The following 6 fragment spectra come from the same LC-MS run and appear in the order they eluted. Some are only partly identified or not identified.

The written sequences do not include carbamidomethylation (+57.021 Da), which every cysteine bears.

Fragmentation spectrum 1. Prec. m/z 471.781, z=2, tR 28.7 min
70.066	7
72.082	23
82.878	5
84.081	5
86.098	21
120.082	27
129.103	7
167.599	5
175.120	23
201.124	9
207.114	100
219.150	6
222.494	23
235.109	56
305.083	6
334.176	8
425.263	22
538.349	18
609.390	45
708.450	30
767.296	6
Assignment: SFVALLHR
Match probability: 99%
Peak identities:
| m/z | ion |
|---|---|
| 207.114 | a2 |
| 235.109 | b2 |
| 609.390 | y5 |
| 708.450 | y6 |
| 120.082 | imm. F |
| 175.120 | y1 |
| 72.082 | imm. V |
| 425.263 | y3 |
| 86.098 | imm. L/I |
| 538.349 | y4 |
| 334.176 | b3 |

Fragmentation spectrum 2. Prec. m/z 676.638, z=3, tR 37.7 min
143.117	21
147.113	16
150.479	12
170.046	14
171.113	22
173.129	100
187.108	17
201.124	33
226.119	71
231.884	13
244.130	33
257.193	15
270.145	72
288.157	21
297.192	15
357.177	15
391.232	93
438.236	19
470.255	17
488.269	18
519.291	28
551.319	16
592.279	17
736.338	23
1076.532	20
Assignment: AATVSDDGSM(ox)CFLHGAPFK picked at isotope +1
Match probability: 90%
Peak identities:
| m/z | ion |
|---|---|
| 391.232 | y3 |
| 270.145 | int. TVS-H2O |
| 226.119 | b3-H2O |
| 244.130 | b3 |
| 519.291 | y5 |
| 288.157 | int. TVS |
| 1076.532 | y9 |
| 147.113 | y1 |

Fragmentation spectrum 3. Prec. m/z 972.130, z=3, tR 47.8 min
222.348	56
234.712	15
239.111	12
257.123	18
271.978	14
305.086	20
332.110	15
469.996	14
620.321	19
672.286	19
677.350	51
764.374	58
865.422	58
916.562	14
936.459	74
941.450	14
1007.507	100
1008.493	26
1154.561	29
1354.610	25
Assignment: EDKSETPTGLDTDLQQFAATSGPSTSTK picked at isotope +2
Match probability: 85%
Peak identities:
| m/z | ion |
|---|---|
| 936.459 | y10 |
| 764.374 | y8 |
| 865.422 | y9 |
| 1154.561 | y12 |
| 672.286 | b6-H2O |
| 620.321 | y6 |
| 257.123 | int. QQ |
| 332.110 | int. DTD |

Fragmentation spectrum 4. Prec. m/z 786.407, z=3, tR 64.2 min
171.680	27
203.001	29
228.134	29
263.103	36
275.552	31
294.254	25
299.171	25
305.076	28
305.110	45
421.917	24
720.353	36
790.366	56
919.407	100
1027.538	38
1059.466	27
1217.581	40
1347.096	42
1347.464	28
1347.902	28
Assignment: FDTDKLPPILNALETQNN(deam)GQK
Match probability: 70%
Lower-ranked matches: FDTDKLPPILNALETQN(deam)NGQK [15%]
Peak identities (first sequence):
| m/z | ion |
|---|---|
| 919.407 | y8 |
| 790.366 | y7 |
| 1217.581 | y11 |
| 1027.538 | b9 |
| 720.353 | b6 |
| 263.103 | b2 |
| 228.134 | int. LN |
| 299.171 | int. LNA |

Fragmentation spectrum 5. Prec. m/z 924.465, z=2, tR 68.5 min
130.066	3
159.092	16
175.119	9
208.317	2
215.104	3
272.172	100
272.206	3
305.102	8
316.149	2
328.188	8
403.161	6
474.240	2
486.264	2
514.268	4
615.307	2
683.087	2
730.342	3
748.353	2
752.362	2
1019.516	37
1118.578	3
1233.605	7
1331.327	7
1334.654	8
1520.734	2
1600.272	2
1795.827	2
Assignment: N(deam)LVWTLSSRGTNDDLR
Match probability: 65%
Peak identities:
| m/z | ion |
|---|---|
| 159.092 | imm. W |
| 175.119 | y1 |
| 1334.654 | y12 |
| 328.188 | b3 |
| 1233.605 | y11 |
| 514.268 | b4 |
| 615.307 | b5 |
| 752.362 | y13-NH3++ |
| 1520.734 | y13 |
| 486.264 | a4 |

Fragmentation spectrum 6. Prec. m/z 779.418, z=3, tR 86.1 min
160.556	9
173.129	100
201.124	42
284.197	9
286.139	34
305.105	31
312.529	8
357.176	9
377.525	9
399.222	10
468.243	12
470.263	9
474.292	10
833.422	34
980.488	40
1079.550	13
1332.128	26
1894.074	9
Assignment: SILGDLAVLTN(deam)GTVFTEELDVK picked at isotope +1
Match probability: 55%
Peak identities:
| m/z | ion |
|---|---|
| 173.129 | a2 |
| 201.124 | b2 |
| 980.488 | y8 |
| 286.139 | int. LGD |
| 833.422 | y7 |
| 1079.550 | y9 |
| 468.243 | b5-H2O |
| 399.222 | int. ILGD |
| 474.292 | y4 |
| 357.176 | int. GDLA |
| 284.197 | int. ILG |

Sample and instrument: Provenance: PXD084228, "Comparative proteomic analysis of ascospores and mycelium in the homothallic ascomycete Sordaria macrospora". organism=Sordaria macrospora. Recorded for this sample: genotype: wild type; medium: SWG medium. The protease used was trypsin. Spectra from Q Exactive HF, fragmentation method HCD.